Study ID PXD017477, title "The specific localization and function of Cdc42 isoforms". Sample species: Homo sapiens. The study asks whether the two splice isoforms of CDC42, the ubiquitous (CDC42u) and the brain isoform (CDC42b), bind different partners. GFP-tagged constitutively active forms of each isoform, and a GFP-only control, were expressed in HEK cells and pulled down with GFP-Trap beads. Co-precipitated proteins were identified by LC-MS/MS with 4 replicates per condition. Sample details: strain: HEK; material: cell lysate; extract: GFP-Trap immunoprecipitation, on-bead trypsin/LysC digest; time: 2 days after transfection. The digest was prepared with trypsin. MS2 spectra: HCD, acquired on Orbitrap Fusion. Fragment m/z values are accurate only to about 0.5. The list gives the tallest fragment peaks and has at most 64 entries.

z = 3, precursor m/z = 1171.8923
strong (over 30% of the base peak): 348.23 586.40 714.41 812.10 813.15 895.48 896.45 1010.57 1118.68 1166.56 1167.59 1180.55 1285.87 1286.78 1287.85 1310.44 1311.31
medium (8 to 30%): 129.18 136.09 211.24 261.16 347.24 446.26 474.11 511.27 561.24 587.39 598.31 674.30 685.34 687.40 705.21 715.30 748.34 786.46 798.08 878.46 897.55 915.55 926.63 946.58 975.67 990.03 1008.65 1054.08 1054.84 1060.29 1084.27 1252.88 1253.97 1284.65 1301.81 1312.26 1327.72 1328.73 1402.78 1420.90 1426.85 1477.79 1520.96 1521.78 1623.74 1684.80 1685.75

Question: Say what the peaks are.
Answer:
895.48	y8
812.10	b13^2
1310.44	b22^2
896.45	y8 isotope
1010.57	y9 or y18^2
1180.55	y11
348.23	y3
474.11	b3
1284.65	b10
1252.88	b21^2
1520.96	y27^2
946.58	y17^2
511.27	y4
561.24	b4
1420.90	y25^2
598.31	y5
748.34	b12^2
129.18	y1-H2O
685.34	y6
136.09	Imm-Y
674.30	b5
878.46	y8-NH3
261.16	y2
705.21	y13^2

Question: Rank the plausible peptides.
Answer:
1. [Acetyl]-MYHSLSETRHPLQPEEQEVGIDPLSSYSNK, probability 99%

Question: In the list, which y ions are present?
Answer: y2, y3, y4, y5, y6, y8, y11, y13, y17, y25 and y27.